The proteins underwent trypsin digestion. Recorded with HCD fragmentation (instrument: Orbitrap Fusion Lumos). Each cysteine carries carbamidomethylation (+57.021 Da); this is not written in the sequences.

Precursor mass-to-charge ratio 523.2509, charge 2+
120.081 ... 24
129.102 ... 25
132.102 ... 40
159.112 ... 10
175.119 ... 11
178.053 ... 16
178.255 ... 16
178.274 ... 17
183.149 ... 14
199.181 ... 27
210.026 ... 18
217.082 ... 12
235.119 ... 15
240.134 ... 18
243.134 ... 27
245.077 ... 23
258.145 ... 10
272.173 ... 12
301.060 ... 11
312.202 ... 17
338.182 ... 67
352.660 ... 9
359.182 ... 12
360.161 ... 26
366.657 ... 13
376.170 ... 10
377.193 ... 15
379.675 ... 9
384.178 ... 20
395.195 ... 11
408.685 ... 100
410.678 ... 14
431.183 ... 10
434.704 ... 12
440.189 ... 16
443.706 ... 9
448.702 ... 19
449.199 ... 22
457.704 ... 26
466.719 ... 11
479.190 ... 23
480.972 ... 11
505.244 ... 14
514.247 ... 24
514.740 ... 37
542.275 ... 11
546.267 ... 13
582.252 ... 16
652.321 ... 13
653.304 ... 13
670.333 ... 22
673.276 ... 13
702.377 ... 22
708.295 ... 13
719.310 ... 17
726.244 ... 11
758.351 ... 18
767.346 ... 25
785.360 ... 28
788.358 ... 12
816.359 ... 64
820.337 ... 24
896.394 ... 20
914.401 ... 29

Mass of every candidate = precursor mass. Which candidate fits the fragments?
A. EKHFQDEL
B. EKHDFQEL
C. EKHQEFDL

A: EKHFQDEL.

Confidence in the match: very strong
Assignments: 120.081 = Imm-F; 132.102 = y1; 240.134 = b2-H2O; 243.134 = y2-H2O; 258.145 = b2; 376.170 = y3; 377.193 = b3-H2O; 384.178 = b6-H2O++; 448.702 = b7-H2O++; 457.704 = b7++; 514.247 = precursor-H2O++; 514.740 = precursor-NH3++; 542.275 = b4; 652.321 = b5-H2O; 653.304 = b5-NH3; 670.333 = b5; 767.346 = b6-H2O; 785.360 = b6; 788.358 = y6; 896.394 = b7-H2O; 914.401 = b7